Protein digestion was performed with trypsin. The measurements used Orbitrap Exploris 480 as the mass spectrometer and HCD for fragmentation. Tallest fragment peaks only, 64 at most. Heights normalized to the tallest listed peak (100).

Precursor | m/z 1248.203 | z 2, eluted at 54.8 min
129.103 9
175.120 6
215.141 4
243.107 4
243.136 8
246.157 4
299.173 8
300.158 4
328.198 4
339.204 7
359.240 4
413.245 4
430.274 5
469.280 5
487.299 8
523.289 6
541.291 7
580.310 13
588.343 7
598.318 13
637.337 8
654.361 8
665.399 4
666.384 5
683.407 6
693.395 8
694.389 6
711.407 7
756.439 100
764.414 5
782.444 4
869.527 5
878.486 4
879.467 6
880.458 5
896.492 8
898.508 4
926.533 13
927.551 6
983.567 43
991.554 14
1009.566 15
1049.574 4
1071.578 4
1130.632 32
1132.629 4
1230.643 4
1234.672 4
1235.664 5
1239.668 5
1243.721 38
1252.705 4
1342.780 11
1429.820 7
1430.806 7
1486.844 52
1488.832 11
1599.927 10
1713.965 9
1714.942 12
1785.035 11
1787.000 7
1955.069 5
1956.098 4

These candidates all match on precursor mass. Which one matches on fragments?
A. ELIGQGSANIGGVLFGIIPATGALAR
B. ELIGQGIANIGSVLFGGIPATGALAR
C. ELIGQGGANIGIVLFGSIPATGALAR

Option B.

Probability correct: 99%
Fragment annotation: y1 (175.120); a2 (215.141); internal GQG (243.107); b2 (243.136); y2 (246.157); internal IGQ (299.173); internal GIPA (339.204); y3 (359.240); b4 (413.245); y4 (430.274); y5 (487.299); b5-H2O (523.289); b5 (541.291); b6-H2O (580.310); y6 (588.343); b6 (598.318); a7 (683.407); b7-H2O (693.395); b7-NH3 (694.389); b7 (711.407); y8 (756.439); b8 (782.444); y9 (869.527); b9-H2O (878.486); b9-NH3 (879.467); b9 (896.492); y10 (926.533); y11 (983.567); b10-H2O (991.554); b10 (1009.566); b11-NH3 (1049.574); y12 (1130.632); b13-H2O (1234.672); b13-NH3 (1235.664); precursor-NH3 2+ (1239.668); y13 (1243.721); b13 (1252.705); y14 (1342.780); y15 (1429.820); y16 (1486.844); y17 (1599.927); y18 (1713.965); y19 (1785.035); y21 (1955.069)